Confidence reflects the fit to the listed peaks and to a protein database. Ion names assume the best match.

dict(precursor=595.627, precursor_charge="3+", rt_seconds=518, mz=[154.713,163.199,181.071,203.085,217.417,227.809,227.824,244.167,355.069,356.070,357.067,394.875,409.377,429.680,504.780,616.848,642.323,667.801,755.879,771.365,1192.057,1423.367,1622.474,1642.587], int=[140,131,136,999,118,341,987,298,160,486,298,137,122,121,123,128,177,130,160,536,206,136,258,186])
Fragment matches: 244.167: y2, 642.323: b5, 771.365: b6
ID: RLNEEEVAEVNEEPK
Posterior probability: 60%
Close rivals: anything else (confidence 40%)
Precursor neutral mass: 1783.859 Da

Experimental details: Peptides were produced with trypsin as the protease. Source instrument: Orbitrap Exploris 240.